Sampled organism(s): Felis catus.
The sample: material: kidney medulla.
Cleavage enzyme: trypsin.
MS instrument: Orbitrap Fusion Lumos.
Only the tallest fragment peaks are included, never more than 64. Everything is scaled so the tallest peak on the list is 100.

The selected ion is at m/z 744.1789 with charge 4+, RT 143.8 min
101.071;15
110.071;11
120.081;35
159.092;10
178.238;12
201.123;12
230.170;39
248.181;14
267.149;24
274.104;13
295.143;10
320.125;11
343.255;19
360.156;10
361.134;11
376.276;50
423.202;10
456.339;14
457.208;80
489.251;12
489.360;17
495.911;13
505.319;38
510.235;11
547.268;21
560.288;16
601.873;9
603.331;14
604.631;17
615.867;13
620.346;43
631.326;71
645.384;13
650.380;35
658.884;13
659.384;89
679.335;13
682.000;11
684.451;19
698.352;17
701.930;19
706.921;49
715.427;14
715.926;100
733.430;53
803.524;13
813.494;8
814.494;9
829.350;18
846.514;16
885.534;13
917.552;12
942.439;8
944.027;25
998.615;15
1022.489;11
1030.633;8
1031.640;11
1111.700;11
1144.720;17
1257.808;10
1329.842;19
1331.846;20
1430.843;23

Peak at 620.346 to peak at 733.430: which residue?
Between the peaks lies a gap of 113.084, matching leucine or isoleucine (L/I), for which the residue mass is 113.084.

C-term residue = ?
Lysine, K.

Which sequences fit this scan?
(+229.16)-IK(+229.16)PGSMGTSIPPFDIQIIDEK(+229.16) (0.99)

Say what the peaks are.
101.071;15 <Imm-Q>
110.071;11 <?>
120.081;35 <Imm-F>
159.092;10 <?>
178.238;12 <?>
201.123;12 <internal SI>
230.170;39 <intact tag>
248.181;14 <?>
267.149;24 <?>
274.104;13 <?>
295.143;10 <?>
320.125;11 <?>
343.255;19 <b1>
360.156;10 <internal PFD>
361.134;11 <?>
376.276;50 <y1>
423.202;10 <?>
456.339;14 <?>
457.208;80 <internal PPFD>
489.251;12 <?>
489.360;17 <?>
495.911;13 <?>
505.319;38 <y2>
510.235;11 <?>
547.268;21 <?>
560.288;16 <?>
601.873;9 <?>
603.331;14 <?>
604.631;17 <?>
615.867;13 <b8(2+)>
620.346;43 <y3>
631.326;71 <?>
645.384;13 <?>
650.380;35 <b9-H2O(2+)>
658.884;13 <?>
659.384;89 <b9(2+)>
679.335;13 <?>
682.000;11 <?>
684.451;19 <?>
698.352;17 <internal PPFDIQ>
701.930;19 <?>
706.921;49 <b10-H2O(2+)>
715.427;14 <y4-H2O>
715.926;100 <b10(2+)>
733.430;53 <y4>
803.524;13 <?>
813.494;8 <?>
814.494;9 <?>
829.350;18 <?>
846.514;16 <y5>
885.534;13 <?>
917.552;12 <?>
942.439;8 <?>
944.027;25 <b14(2+)>
998.615;15 <?>
1022.489;11 <?>
1030.633;8 <?>
1031.640;11 <?>
1111.700;11 <?>
1144.720;17 <?>
1257.808;10 <?>
1329.842;19 <?>
1331.846;20 <?>
1430.843;23 <b10>

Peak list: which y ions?
y1, y2, y3, y4 and y5.

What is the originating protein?
medium-chain acyl-CoA ligase (ACSM1, A0ABI7Z394), residues 384 to 404.